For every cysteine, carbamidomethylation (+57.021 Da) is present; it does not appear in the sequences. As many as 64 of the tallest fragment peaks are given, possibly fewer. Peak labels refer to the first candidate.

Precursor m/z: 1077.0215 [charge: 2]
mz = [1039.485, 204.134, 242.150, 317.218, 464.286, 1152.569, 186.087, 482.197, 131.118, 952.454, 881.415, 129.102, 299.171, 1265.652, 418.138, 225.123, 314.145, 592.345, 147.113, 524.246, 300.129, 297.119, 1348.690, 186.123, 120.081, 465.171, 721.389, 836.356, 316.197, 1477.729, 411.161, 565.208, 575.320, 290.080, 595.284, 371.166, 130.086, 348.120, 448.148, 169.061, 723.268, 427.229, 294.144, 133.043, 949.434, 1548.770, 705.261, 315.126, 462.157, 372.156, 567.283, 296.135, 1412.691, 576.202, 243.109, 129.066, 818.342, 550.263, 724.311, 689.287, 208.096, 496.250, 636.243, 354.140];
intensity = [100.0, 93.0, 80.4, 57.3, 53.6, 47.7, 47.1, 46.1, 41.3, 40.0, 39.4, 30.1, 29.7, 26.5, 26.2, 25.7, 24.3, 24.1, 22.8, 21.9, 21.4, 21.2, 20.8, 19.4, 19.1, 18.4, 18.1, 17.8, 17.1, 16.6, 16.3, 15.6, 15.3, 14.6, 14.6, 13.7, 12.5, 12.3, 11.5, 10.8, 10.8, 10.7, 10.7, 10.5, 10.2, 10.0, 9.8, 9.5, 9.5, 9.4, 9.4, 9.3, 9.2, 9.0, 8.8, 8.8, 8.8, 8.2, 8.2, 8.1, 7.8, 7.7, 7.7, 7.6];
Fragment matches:
y1 +K	147.113
y2 +G	204.134
y3 +L	317.218
y4 +F	464.286
y5 +Q	592.345
y6 +E	721.389
y7 +C	881.415
y8 +A	952.454
y9 +S	1039.485
y10 +L	1152.569
y11 +L	1265.652
y12 +M[Oxidation]	1412.691
b2 +IQ	242.150
b3 +G	299.171
b4 +Q	427.229
y1-18	129.102
y1-17	130.086
y2-18	186.123
y5-17	575.320
y12-64	1348.690
y13-64	1477.729
y14-64	1548.770
b2-17	225.123
b5-17	524.246
b6-17	595.284
internal QG	186.087
internal QN	243.109
internal CE	290.080
internal GQN	300.129
internal QGQ	314.145
internal AEM[Oxidation]	348.120
internal GQNA	371.166
internal CEQ	418.138
internal SACE	448.148
internal CEQF	565.208
immonium F	120.081
immonium C(cam)	133.043
Peptide: IQGQNAEM[Oxidation]LLSACEQFLGK
P(correct): 99%
Modifications: oxidation on M8
Chemical formula: C91H149N25O31S2
Theoretical neutral mass: 2152.0293 Da
Precursor mass error: -0.4 ppm
Intensity explained: 75%
Bond coverage: 15 of 18
Observed mass: 2152.028 Da

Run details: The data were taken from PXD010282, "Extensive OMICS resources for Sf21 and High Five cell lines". Species listed for the study: Spodoptera frugiperda and Trichoplusia ni. Conditions of this sample: strain: Sf21; material: cells; extract: tryptic peptides, high pH reversed-phase prefractionated; method: MaxQuant Andromeda peak list, HCD FTMS. Peptides were generated by digestion with trypsin. The software merged each recognised isotope cluster into one peak at charge 1.